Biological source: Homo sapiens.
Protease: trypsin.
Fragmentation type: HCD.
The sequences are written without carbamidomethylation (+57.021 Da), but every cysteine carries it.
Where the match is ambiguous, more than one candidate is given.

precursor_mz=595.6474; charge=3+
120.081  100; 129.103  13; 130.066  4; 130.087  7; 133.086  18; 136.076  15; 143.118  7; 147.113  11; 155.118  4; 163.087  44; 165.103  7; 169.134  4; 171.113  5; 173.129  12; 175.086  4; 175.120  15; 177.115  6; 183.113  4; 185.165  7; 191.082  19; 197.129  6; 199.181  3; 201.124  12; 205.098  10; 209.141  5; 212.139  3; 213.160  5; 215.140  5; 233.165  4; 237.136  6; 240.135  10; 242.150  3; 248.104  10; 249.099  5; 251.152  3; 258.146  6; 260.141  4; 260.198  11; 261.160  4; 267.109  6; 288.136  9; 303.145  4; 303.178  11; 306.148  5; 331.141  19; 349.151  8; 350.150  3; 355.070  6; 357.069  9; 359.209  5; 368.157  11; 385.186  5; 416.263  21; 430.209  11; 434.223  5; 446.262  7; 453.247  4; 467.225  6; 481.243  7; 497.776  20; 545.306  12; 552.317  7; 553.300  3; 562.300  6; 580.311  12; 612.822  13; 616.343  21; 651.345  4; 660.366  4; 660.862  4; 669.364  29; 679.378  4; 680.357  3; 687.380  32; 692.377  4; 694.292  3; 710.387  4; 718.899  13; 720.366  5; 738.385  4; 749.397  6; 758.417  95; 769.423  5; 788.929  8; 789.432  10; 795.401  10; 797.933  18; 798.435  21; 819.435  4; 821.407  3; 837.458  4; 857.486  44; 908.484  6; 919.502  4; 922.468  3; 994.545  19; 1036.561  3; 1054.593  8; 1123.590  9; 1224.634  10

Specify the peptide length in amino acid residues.
The peptide has 17 residues.

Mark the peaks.
* 175.120 = y1 +R
* 303.178 = y3 +GA
* 416.263 = y4 +L
* 545.306 = y5 +E
* 616.343 = y6 +A
* 687.380 = y7 +A
* 758.417 = y8 +A
* 857.486 = y9 +V
* 994.545 = y10 +H
* 497.776 = y10^2
* 1123.590 = y11 +E
* 562.300 = y11^2
* 1224.634 = y12 +T
* 612.822 = y12^2
* 669.364 = y13^2 +L
* 718.899 = y14^2 +V
* 769.423 = y15^2 +T
* 797.933 = y16^2 +G
* 191.082 = b1 +(carb)-F
* 248.104 = b2 +G
* 349.151 = b3 +T
* 710.387 = y14-17^2
* 788.929 = y16-18^2
* 331.141 = b3-18
* 430.209 = b4-18
* 163.087 = a1
* 143.118 = internal VA-28
* 171.113 = internal VA
* 173.129 = internal TV-28
* 183.113 = internal TV-18
* 185.165 = internal VL-28
* 197.129 = internal LT-18
* 201.124 = internal TV
* 209.141 = internal HV-28
* 213.160 = internal VL
* 215.140 = internal LT
* 237.136 = internal HV
* 240.135 = internal GTV-18
* 242.150 = internal VAA
* 249.099 = internal EH-18
* 258.146 = internal GTV
* 267.109 = internal EH
* 368.157 = internal TEH
* 467.225 = internal TEHV
* 481.243 = internal LTEH
* 120.081 = F immonium
* 789.432 = y16-18^2+i
* 798.435 = y16^2+i

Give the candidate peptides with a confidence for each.
(carb)-FGTVLTEHVAAAELGAR (confidence 99%)

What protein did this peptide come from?
5-hydroxymethyl-dUMP N-hydrolase (DNPH1, O43598), residues 49 to 65.

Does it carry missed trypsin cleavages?
No missed sites.

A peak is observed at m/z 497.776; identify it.
That peak, m/z 497.776, is y10^2: the last 10 residues (HVAAAELGAR), charge 2+.

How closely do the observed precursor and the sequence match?
From the calculated m/z, 595.6478, an error of -0.7 ppm follows.